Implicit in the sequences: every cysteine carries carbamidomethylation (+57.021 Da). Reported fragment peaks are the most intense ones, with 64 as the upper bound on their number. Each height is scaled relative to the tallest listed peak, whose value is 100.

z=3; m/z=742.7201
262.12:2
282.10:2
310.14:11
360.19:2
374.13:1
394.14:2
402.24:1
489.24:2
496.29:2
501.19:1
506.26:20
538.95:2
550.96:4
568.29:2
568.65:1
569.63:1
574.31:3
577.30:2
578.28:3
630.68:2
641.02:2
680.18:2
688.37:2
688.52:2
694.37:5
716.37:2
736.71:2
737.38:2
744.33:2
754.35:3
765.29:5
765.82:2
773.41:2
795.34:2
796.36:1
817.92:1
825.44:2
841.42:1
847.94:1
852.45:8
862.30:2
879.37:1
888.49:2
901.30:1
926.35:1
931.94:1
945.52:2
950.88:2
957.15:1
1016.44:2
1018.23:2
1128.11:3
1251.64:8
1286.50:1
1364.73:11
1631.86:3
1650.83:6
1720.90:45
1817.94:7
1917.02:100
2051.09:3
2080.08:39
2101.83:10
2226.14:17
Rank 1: RPLEQQQPHHIPTSAPVYQ, 0.80; else anything else, 0.20
Matched peaks: 1917.02 b17; 1720.90 b15; 2080.08 b18; 506.26 y4; 2226.14 prec; 1364.73 b11; 310.14 y2; 1251.64 b10; 852.45 b15-NH3(2+); 1817.94 b16; 1631.86 b14-H2O; 577.30 y5; 360.19 internal-PVY; 736.71 prec-H2O(3+); 773.41 b13-NH3(2+); 825.44 b14(2+); 496.29 b4; 489.24 y4-NH3

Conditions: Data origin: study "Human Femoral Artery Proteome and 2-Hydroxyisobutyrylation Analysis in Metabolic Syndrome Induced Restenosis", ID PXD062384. The sample is from Homo sapiens. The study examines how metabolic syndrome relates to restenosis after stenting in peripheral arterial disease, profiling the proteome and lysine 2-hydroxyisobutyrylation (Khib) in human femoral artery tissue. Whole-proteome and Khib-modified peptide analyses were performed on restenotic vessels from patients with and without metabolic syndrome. Proteolytic enzyme: trypsin. Spectra from timsTOF Pro. Note that fragments of known charge are reported as if singly charged.